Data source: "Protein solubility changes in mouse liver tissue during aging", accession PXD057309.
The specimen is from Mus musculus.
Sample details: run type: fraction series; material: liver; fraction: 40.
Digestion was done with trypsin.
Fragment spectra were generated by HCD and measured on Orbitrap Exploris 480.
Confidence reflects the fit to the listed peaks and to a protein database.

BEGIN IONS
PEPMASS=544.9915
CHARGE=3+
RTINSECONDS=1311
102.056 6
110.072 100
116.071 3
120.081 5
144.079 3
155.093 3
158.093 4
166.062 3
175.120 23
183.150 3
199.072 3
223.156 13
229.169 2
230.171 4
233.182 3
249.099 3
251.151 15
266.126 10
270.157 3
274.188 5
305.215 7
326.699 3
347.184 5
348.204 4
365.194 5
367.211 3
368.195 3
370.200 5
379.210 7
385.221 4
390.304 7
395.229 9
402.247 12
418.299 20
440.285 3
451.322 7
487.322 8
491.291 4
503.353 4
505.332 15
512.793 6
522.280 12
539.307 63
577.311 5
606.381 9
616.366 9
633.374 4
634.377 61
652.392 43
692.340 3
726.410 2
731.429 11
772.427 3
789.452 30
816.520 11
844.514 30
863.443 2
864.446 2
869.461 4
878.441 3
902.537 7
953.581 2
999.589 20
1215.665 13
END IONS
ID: [+304.2071]-ISEPLHIHQVR, 99%
Mods: a TMTpro tag on the N-terminus
Elemental formula: C67[13C]7H122N20[15N]2O19
Share of listed intensity explained: 86%
Bond coverage: 10 of 10
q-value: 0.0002
Protein match: Acyl-coenzyme A thioesterase 9, mitochondrial (Acot9, Q9R0X4)
Protein positions: 30-40
Fragment ions:
m/z 102.056: E immonium
m/z 110.072: H immonium
m/z 158.093: y1-NH3
m/z 175.120: y1
m/z 223.156: internal LH-CO
m/z 251.151: internal LH
m/z 266.126: internal HQ
m/z 270.157: y4²⁺
m/z 274.188: y2
m/z 305.215: intact tag
m/z 326.699: y5²⁺
m/z 348.204: internal PLH
m/z 365.194: internal HQV
m/z 379.210: internal IHQ
m/z 385.221: y3-NH3
m/z 390.304: a1
m/z 395.229: y6²⁺
m/z 402.247: y3
m/z 418.299: b1
m/z 487.322: b2-H2O
m/z 491.291: b6²⁺
m/z 505.332: b2
m/z 522.280: y4-NH3
m/z 539.307: y4
m/z 606.381: a3
m/z 616.366: b8²⁺
m/z 634.377: b3
m/z 652.392: y5
m/z 726.410: internal PLHIHQ
m/z 731.429: b4
m/z 772.427: y6-NH3
m/z 789.452: y6
m/z 816.520: a5
m/z 844.514: b5
m/z 902.537: y7
m/z 999.589: y8
m/z 1215.665: y10